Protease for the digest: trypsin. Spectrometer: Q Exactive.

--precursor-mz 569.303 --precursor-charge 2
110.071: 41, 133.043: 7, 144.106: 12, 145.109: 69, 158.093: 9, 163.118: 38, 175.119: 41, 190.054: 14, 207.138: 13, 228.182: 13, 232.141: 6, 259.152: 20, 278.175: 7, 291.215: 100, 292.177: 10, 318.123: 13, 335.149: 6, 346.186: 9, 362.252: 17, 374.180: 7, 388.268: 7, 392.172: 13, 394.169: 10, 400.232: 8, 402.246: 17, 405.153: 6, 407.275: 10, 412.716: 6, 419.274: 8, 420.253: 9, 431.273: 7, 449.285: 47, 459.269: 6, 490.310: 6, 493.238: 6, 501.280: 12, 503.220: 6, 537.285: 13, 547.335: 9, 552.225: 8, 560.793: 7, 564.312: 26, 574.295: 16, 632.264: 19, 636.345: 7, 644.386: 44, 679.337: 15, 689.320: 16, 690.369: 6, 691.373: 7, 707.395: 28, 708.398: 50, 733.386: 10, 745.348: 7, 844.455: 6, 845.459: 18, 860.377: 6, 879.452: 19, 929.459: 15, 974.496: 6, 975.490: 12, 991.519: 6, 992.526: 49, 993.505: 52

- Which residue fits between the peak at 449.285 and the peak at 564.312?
  The step is 115.027; aspartate (D) has residue mass 115.027 and matches it.

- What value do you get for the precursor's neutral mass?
  Evaluating 2 × (m/z − 1.00728) gives 1136.591 Da.

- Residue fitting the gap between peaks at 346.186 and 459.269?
  That is a gap of 113.083, so it matches leucine or isoleucine (L/I) (residue mass 113.084).

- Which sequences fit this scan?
  [iTRAQ4plex]-NSLDDSAK[iTRAQ4plex] (prob. 0.99)

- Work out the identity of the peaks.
  145.109 is tag ion, 259.152 is b1+, 291.215 is y1+, 346.186 is b2+, 362.252 is y2+, 431.273 is a3+, 449.285 is y3+, 459.269 is b3+, 560.793 is parent-NH3++, 564.312 is y4+, 574.295 is b4+, 679.337 is y5+, 689.320 is b5+, 879.452 is y7+